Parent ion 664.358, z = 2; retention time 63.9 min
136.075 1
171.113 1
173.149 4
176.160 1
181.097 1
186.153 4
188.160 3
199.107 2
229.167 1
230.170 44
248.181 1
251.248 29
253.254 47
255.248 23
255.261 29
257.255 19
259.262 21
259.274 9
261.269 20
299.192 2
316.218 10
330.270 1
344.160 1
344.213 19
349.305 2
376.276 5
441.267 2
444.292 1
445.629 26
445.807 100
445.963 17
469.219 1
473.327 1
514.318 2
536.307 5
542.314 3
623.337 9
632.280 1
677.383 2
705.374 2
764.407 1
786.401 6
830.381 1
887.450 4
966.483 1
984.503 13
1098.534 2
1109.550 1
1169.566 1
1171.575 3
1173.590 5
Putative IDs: {"(tmt)-NPTYSC(cam)K(tmt)": "confident, 99%"}
Share of listed intensity explained: 25%
Backbone bonds with an ion: 6 of 6
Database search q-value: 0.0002
From protein: Cytoplasmic polyadenylation element-binding protein (MGAL_10B007703, A0A8B6EJA3)
Protein positions: 330-336
Measured neutral mass: 1326.701 Da
Annotated peaks: imm(Y) (136.075), whole tag (230.170), a1 (316.218), b1 (344.213), y1 (376.276), b2 (441.267), a3 (514.318), y2 (536.307), b3 (542.314), y3 (623.337), a4 (677.383), b4 (705.374), y4 (786.401), y5 (887.450), y6-H2O (966.483), y6 (984.503)

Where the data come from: Taxonomy: Mytilus galloprovincialis. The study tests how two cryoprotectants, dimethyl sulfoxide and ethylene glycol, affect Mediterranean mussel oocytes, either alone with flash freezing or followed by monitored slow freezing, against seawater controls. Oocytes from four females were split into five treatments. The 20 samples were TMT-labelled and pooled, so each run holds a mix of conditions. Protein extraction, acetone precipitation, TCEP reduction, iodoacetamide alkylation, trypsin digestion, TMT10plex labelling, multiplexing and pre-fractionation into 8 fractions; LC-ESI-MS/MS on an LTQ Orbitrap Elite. Enzymatic digestion was performed using trypsin. Acquired on LTQ Orbitrap Elite.